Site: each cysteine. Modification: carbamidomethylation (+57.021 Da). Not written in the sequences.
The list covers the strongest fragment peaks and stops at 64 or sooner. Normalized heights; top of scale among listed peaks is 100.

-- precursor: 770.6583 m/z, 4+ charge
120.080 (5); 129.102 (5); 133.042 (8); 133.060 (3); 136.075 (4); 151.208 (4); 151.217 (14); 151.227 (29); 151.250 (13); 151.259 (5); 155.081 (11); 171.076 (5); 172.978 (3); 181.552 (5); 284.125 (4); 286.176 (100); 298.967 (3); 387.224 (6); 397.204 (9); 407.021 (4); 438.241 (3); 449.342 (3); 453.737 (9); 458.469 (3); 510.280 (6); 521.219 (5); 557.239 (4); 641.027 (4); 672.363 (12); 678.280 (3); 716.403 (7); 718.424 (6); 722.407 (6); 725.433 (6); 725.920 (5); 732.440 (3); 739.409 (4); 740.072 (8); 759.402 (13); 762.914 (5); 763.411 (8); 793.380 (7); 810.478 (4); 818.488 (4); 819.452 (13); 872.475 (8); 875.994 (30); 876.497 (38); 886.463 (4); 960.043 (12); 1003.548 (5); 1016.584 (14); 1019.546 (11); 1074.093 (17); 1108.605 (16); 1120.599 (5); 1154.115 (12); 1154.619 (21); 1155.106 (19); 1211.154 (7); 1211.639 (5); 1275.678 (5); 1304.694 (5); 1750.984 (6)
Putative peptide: DSVPKEHILPSLAHLLPALDCLEGSTPGL (90%)
Modified residues: only the fixed ones
Molecular formula: C137H223N35O43S
Theoretical neutral mass: 3078.6060 Da
Mass error: -0.6 ppm
Explained intensity: 56%
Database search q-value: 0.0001
Taxon: Homo sapiens
Observed mass: 3078.604 Da
Stretches of unproven order: D1-H7, P10-H14, P17-A18, L22-S25, P27-L29
Annotated peaks: 286.176: y3; 387.224: y4; 793.380: b7; 453.737: b8(2+); 1019.546: b9; 510.280: b9(2+); 762.914: b14(2+); 819.452: b15(2+); 1750.984: b16; 875.994: b16(2+); 960.043: b18(2+); 1016.584: b19(2+); 1074.093: b20(2+); 716.403: b20(3+); 1154.115: b21(2+); 284.125: b3-H2O; 155.081: internal-PG; 557.239: internal-PALDC; 718.424: internal-PKEHIL; 133.042: imm(C(cam)); 763.411: b14(2+) 13C; 876.497: b16(2+) 13C; 1154.619: b21(2+) 13C

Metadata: The material is from Homo sapiens. The study asks whether N-terminal cysteine proteins are acetylated by NatA or oxidised by the oxygen-sensing enzyme ADO. Here, FLAG-tagged JunB was immunoprecipitated from ADO knockout HAP1 cells treated with control siRNA or siRNA against NAA10 or NAA20, with two biological replicates each. The JunB N-terminal acetylation status was then determined by LC-MS/MS. Experimental condition: strain: HAP1; material: cells; genotype: ADO knockout, transfected with JUNB-FLAG plasmid; health: chronic myelogenous leukemia derived cell line; treatment: non-targeting control siRNA; dose: 25 nM siRNA; medium: IMDM; extract: JUNB-FLAG immunoprecipitation (Flag-Trap), Arg-C digest. Mass spectrometer: Orbitrap Eclipse. Fragmentation method: HCD.